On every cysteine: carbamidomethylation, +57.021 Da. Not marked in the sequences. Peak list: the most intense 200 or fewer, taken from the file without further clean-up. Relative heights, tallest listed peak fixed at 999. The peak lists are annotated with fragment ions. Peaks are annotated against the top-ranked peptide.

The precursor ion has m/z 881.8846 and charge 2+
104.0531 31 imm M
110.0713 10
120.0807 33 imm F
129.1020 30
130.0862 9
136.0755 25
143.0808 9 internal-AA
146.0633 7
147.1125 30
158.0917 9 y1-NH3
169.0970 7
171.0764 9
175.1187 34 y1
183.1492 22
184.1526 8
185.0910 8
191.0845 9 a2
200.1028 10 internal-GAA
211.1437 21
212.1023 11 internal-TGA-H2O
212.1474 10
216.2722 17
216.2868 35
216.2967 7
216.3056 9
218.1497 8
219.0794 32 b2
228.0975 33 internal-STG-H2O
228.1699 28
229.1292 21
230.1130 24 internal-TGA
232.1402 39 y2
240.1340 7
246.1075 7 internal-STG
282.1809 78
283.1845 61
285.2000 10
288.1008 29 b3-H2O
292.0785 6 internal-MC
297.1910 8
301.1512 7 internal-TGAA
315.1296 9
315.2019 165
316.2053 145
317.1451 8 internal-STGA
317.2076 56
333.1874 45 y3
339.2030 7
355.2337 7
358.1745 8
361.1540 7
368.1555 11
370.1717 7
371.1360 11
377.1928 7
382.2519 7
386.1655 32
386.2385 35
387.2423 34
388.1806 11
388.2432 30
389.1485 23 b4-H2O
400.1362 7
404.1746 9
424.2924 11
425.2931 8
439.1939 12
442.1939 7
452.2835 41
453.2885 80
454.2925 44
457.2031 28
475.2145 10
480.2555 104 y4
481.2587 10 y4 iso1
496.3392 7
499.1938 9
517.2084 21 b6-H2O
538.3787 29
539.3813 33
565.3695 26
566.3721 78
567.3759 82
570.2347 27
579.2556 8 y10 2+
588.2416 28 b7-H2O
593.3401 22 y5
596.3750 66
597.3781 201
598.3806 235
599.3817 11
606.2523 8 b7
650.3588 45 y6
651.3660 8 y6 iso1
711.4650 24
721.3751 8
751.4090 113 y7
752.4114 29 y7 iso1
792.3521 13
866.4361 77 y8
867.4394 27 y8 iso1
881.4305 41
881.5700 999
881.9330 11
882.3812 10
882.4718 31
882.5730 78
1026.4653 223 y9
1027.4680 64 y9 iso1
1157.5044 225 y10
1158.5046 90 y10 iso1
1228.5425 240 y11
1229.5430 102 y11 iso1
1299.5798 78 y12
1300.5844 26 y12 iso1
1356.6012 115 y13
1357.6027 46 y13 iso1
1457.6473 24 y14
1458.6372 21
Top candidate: MSSTGAAMCDTGIFTGR [99%]
Mods: only the fixed ones
Elemental formula: C70H115N21O26S3
Monoisotopic mass: 1761.7484 Da
Mass error: +3.5 ppm
Backbone bonds with an ion: 15 of 16
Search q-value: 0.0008
Observed mass: 1761.755 Da
Residues whose order the peaks leave open: M1-S2

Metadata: Sample conditions: organism: microbial mat metagenome (Epsilon- and Gammaproteobacteria); material: filamentous microbial biofilm; setting: shallow-water marine gas vent, about 3 m depth; extract: total protein, Laemmli buffer and urea, in-gel trypsin digest; method: label-free nanoLC-MS/MS, C18, Q Exactive HF, data-dependent acquisition. Peptides were produced with trypsin as the protease.